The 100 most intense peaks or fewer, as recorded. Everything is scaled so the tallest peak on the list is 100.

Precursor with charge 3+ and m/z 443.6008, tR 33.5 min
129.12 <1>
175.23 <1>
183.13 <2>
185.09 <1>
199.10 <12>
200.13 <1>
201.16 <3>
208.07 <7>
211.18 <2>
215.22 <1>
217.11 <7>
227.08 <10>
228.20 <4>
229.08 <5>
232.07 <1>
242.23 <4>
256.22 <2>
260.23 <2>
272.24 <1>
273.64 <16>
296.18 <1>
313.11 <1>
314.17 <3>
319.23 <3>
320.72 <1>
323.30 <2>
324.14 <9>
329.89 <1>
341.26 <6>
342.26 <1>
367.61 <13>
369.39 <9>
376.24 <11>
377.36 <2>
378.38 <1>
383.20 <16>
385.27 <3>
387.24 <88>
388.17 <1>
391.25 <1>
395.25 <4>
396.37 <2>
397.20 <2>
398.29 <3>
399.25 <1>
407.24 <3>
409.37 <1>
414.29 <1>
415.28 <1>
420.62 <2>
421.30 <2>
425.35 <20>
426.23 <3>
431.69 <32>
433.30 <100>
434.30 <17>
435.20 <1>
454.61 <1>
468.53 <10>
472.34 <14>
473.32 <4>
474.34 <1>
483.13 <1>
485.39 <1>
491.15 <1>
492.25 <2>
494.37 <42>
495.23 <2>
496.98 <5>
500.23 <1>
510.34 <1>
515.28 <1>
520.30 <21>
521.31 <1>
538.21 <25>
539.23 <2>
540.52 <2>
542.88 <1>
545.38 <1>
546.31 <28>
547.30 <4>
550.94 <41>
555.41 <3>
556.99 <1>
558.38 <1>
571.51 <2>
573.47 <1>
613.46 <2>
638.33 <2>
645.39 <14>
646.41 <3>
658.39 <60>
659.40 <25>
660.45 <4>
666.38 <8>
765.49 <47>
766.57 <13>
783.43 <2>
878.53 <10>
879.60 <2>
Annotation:
| m/z | ion |
|---|---|
| 201.16 | a2 |
| 217.11 | y5++ |
| 229.08 | b2 |
| 273.64 | y6++ |
| 319.23 | y3 |
| 324.14 | b3-H2O or y10-H2O+++ |
| 367.61 | y11+++ |
| 376.24 | y4 |
| 377.36 | y4 13C |
| 383.20 | b7-H2O++ |
| 387.24 | y8++ |
| 425.35 | b4-H2O |
| 426.23 | b4-H2O 13C |
| 433.30 | y5 |
| 434.30 | y5 13C |
| 468.53 | b9-H2O++ |
| 494.37 | y10++ |
| 538.21 | b5-H2O |
| 539.23 | b5-H2O 13C |
| 546.31 | y6 |
| 547.30 | y6 13C |
| 550.94 | y11++ |
| 645.39 | y7 |
| 646.41 | y7 13C |
| 666.38 | b6-H2O |
| 765.49 | b7-H2O |
| 766.57 | b7-H2O 13C |
| 878.53 | b8-H2O |
| 879.60 | b8-H2O 13C |
Rank 1: EVLTIKVLGGSGR
Reliability: 99%
Alternatives: nothing close
Elemental formula: C58H105N17O18; Precursor error: -1.3 ppm; Share of listed intensity explained: 65%; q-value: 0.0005; Protein match: Large ribosomal subunit protein uL14 (rplN, P12875); Taxon: Bacillus subtilis; Measured neutral mass: 1327.781 Da; Residues whose order the peaks leave open: E1-V2, T4-I5, S11-R13

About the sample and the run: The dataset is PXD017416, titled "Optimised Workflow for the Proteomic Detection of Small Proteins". Organism of origin: Bacillus subtilis subsp. subtilis str. 168. Experimental condition: strain: 168 trp+; material: cells (intracellular proteins); extract: Arg-C digest; method: LTQ Orbitrap Elite, CID. Fragmentation was carried out by CID. Low-resolution MS/MS; allow 0.5 m/z on fragment masses.